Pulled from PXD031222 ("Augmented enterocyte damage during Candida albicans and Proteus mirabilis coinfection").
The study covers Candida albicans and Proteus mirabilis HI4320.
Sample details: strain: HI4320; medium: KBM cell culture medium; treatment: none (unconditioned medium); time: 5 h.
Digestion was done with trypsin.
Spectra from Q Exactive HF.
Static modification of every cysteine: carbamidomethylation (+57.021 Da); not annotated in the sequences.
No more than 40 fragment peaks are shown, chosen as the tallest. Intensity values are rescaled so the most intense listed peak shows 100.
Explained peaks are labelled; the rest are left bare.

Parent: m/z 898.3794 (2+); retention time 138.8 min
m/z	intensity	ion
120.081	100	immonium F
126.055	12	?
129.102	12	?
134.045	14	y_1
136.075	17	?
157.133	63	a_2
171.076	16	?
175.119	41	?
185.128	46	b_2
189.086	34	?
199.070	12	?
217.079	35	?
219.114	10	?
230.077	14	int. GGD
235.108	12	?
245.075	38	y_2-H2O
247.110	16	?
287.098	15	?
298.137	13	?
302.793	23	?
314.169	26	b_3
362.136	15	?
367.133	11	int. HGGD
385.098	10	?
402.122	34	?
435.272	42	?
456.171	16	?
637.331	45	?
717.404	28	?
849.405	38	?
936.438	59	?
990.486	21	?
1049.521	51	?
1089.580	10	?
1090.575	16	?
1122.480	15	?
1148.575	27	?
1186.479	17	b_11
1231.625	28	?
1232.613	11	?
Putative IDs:
- ALEMIDM[Oxidation]HGGDLFSED, probability 55%
- ALEM[Oxidation]IDMHGGDLFSED, probability 30%
Too few site-determining ions to place the modification firmly.
From protein: Cell shape-determining protein MreB (mreB, B4EX30); Residues: 332-347; Organism: Proteus mirabilis
Likely also present: DGNDVM[Oxidation]VLSPDSDFLR, charge 2, m/z 898.41; its peaks: y_1 175.119, b_3 287.098, y_3 435.272, y_5 637.331, y_7 849.405, y_8 936.438, y_9 1049.521